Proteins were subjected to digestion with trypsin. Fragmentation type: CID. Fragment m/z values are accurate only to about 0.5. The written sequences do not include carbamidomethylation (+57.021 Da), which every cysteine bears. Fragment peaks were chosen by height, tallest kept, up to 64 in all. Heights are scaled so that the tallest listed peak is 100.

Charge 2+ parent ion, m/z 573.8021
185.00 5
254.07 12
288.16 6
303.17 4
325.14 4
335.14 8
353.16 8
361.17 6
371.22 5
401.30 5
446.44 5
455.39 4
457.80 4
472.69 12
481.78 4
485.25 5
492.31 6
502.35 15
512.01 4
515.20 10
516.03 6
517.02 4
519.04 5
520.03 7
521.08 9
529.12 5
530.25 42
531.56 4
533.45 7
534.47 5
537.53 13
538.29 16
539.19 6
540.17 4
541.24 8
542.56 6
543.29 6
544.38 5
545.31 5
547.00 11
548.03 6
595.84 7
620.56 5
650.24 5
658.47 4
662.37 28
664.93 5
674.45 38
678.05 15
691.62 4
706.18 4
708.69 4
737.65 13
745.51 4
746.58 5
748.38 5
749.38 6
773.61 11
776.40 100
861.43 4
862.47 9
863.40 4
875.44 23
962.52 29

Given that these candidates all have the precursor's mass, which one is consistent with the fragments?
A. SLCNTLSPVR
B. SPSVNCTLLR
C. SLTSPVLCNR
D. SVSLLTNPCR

B
How many b and y ions match? 5 for A, 13 for B, 1 for C and 2 for D.

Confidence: 99%
Marked peaks: 185.00 (b2); 254.07 (b3-H2O); 288.16 (y2); 353.16 (b4-H2O); 371.22 (b4); 401.30 (y3); 481.78 (y8^2+); 485.25 (b5); 502.35 (y4); 530.25 (y9^2+); 662.37 (y5); 776.40 (y6); 875.44 (y7); 962.52 (y8)